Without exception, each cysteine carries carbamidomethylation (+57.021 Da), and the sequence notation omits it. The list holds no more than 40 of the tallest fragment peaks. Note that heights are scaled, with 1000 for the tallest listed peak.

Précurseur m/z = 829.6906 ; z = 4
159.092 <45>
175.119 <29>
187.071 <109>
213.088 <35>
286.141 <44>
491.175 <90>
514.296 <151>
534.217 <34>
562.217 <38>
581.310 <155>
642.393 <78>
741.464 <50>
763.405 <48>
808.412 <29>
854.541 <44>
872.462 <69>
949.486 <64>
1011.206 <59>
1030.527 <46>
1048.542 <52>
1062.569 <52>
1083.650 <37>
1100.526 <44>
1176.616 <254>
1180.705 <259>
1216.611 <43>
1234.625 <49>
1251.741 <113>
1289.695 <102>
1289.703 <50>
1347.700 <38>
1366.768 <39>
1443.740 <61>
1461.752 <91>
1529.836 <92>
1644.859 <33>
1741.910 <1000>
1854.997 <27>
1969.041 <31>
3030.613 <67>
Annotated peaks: 159.092 -> Imm-W; 175.119 -> y1+; 187.071 -> b2+; 213.088 -> int. PD; 286.141 -> b3+; 491.175 -> int. PDYD; 514.296 -> y4+; 562.217 -> int. PDYDA; 581.310 -> y15+++; 642.393 -> y5+; 741.464 -> y6+; 854.541 -> y7+; 1030.527 -> b11-H2O+; 1048.542 -> b11+; 1083.650 -> y9+; 1180.705 -> y10+; 1216.611 -> b12-H2O+; 1234.625 -> b12+; 1251.741 -> y11+; 1347.700 -> b13+; 1366.768 -> y12+; 1443.740 -> b14-H2O+; 1461.752 -> b14+; 1529.836 -> y13+; 1644.859 -> y14+; 1741.910 -> y15+; 1854.997 -> y16+; 1969.041 -> y17+; 3030.613 -> y27+
Best match: EGVPTAVSHGLWLNIPDYDAPTQLVKPLER 99%
Chemical formula: C151H235N39O45; Error: +1.0 ppm; Explained intensity: 79%; Cleavages seen: 18 of 29; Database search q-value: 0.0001; Order taken from the database: E1-G2, P4-L11, T22-Q23, P27-E29

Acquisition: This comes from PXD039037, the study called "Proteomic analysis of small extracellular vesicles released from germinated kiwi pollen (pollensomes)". The sample derives from Actinidia chinensis. Recorded for this sample: material: extracellular vesicles from pollen; treatment: germinated pollen; medium: germination medium (10% sucrose, boric acid, calcium nitrate). The digesting enzyme was trypsin. Run on TripleTOF 6600.